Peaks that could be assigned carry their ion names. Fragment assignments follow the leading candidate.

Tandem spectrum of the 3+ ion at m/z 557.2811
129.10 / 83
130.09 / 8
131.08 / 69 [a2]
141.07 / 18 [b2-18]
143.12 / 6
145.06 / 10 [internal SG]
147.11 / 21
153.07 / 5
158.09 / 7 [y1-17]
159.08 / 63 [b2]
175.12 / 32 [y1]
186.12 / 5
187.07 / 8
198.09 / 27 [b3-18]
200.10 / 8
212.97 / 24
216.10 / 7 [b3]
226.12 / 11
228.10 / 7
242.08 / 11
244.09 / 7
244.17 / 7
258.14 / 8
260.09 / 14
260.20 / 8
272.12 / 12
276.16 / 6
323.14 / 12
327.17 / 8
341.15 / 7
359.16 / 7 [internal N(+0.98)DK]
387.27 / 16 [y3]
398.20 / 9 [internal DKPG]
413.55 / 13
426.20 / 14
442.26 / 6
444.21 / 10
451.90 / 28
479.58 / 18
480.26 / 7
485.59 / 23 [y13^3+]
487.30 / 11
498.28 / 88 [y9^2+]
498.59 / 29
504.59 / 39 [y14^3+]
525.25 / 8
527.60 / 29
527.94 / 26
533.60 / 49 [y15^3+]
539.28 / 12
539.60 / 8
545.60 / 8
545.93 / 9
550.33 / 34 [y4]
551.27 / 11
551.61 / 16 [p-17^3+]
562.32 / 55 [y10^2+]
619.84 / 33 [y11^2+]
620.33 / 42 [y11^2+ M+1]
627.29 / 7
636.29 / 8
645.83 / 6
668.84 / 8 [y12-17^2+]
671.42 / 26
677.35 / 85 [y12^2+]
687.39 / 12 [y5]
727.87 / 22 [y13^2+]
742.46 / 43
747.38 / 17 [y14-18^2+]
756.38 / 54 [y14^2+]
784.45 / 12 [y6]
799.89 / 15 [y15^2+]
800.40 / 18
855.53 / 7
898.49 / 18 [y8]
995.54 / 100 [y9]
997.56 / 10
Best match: ASGTN(+0.98)DKPGGPHYVLR (0.98)
PTMs: deamidation on N5; Calculated mass: 1668.8220 Da; Mass error: -0.3 ppm; Share of listed intensity explained: 60%; Bonds covered: 13 of 15; Protein: Delta-1-pyrroline-5-carboxylate dehydrogenase, mitochondrial (ALDH4A1, A7YWE4); Location: 525-540; Precursor neutral mass: 1668.821 Da

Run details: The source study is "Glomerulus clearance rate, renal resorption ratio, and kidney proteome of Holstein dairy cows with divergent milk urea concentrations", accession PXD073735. The sample is from Bos taurus. Recorded for this sample: strain: German Holstein; material: kidney cortex and medulla; medium: total mixed ration, 15% crude protein. The digesting enzyme was trypsin. Acquisition was done on Q Exactive HF.